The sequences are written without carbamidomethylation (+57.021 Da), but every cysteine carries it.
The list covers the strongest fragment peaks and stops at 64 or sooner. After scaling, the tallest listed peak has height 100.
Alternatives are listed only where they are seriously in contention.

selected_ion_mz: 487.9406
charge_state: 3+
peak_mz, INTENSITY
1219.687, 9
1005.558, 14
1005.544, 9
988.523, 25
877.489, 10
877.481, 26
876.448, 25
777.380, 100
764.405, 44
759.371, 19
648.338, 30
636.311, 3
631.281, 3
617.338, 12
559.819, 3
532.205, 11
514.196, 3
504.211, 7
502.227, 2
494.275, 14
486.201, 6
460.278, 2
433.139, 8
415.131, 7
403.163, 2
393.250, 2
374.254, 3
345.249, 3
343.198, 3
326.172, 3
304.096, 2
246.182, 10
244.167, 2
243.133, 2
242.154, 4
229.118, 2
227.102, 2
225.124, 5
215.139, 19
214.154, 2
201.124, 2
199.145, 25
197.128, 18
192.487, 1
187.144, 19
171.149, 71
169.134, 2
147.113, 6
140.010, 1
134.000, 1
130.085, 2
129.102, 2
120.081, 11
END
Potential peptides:
1) ELTLQIFNEARK - 0.99
Chemical formula: C65H108N18O20
Theoretical neutral mass: 1460.7987 Da
Precursor mass error: +0.8 ppm
Share of listed intensity explained: 29%
Bonds covered: 8 of 11
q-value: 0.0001
Measured neutral mass: 1460.800 Da
Stretches of unproven order: E1-L2, N8-E9, A10-R11
Fragment assignments: {"147.113": "y1", "374.254": "y3", "617.338": "y5", "764.405": "y6", "877.489": "y7", "1005.544": "y8", "559.819": "y9++", "1219.687": "y10", "243.133": "b2", "129.102": "y1-H2O", "130.085": "y1-NH3", "988.523": "y8-NH3", "494.275": "y8-H2O++", "225.124": "b2-H2O", "326.172": "b3-H2O", "215.139": "a2", "343.198": "int. TLQ", "120.081": "immonium F"}

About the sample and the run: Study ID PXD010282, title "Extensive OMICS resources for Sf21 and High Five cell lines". The study covers Spodoptera frugiperda and Trichoplusia ni. The sample: strain: High Five; material: cells; extract: tryptic peptides, high pH reversed-phase prefractionated; method: MaxQuant Andromeda peak list, HCD FTMS. Proteins were cut into peptides with trypsin. Fragments with a clear isotope pattern were recalculated as singly charged ions.